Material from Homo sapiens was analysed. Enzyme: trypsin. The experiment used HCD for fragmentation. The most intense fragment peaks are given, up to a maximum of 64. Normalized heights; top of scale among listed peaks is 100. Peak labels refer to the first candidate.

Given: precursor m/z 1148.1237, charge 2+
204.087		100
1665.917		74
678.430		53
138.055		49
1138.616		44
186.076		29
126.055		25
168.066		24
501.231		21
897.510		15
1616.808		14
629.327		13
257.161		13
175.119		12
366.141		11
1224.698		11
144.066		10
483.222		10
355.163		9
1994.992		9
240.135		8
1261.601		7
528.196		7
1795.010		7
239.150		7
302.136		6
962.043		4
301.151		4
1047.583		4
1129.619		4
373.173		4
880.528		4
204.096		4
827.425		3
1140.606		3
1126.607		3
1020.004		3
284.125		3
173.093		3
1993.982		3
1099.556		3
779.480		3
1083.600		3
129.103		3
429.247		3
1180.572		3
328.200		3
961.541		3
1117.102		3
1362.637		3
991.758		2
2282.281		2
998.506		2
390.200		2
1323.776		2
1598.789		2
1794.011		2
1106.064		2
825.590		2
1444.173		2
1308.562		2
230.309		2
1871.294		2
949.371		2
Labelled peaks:
y1 175.12
y6 678.43
y7 779.48
y8 880.53
y12 1224.70
y13 1323.78
y17 1665.92
y18 1794.01
y18²⁺ 897.51
y19²⁺ 961.54
y21²⁺ 1047.58
b3 302.14
b4 373.17
b5 501.23
b6 629.33
b8 827.43
b17 1616.81
y2-NH3 257.16
b3-H2O 284.13
b4-H2O 355.16
b5-H2O 483.22
a2 173.09
precursor-H2O²⁺ 1138.62
int. TAQ 301.15
int. AQK 328.20
int. TAQK 429.25
y19²⁺ isotope 962.04
y18 isotope 1795.01
Peptide candidates:
  EATAQKPTGSVGSTVTTPPPLVR isolated at M+1 (0.90)
Modifications: none; Formula: C99H168N28O34; Explained intensity: 50%; Source protein: Transcriptional repressor p66-alpha (GATAD2A, Q86YP4); Protein positions: 173-195; Taxon: Homo sapiens